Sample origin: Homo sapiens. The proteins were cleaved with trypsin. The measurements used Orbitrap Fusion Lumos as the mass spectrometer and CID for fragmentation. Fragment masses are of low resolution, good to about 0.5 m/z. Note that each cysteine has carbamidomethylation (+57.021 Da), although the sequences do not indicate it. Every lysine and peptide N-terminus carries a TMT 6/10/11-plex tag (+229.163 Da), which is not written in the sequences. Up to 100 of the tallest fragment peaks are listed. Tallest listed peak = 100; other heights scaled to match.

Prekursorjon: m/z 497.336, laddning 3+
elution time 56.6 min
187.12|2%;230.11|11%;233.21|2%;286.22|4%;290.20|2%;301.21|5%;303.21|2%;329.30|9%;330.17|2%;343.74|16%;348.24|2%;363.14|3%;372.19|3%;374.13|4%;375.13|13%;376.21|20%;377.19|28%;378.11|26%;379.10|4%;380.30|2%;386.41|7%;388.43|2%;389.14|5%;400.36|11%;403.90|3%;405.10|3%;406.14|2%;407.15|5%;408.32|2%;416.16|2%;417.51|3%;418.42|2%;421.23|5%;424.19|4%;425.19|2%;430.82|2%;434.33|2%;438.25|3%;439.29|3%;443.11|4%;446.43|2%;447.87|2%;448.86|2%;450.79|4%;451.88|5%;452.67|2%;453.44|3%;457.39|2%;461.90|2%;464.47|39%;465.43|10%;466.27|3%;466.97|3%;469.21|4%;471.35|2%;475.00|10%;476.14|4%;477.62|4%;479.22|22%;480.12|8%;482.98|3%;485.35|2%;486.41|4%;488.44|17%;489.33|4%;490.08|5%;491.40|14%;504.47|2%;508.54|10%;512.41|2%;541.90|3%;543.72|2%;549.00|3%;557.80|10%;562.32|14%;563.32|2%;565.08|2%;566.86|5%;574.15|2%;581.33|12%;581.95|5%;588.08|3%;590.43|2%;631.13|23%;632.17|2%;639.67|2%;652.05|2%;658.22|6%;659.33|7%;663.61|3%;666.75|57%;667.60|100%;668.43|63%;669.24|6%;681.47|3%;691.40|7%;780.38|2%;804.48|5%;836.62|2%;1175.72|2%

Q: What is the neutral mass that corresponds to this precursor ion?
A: Evaluating 3 × (m/z − 1.00728) gives 1488.986 Da.

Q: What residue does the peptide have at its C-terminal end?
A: That is lysine (K).

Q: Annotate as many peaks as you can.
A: 301.21 (a1), 329.30 (b1), 343.74 (b2++), 376.21 (y1), 400.36 (b3++), 464.47 (b4++), 491.40 (precursor-H2O+++), 508.54 (b5++), 557.80 (b6++), 562.32 (y3), 563.32 (y3 M+1), 581.33 (y6++), 691.40 (y4), 804.48 (y5)

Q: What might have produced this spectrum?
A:
1. VKIESVK | 99%

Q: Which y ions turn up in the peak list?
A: y1, y3, y4, y5 and y6.

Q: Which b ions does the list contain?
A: b1, b2, b3, b4, b5 and b6.

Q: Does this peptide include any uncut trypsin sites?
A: 1: after K2.

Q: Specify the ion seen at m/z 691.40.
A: The signal at m/z 691.40 corresponds to y4, namely the last 4 residues (ESVK), charge 1+.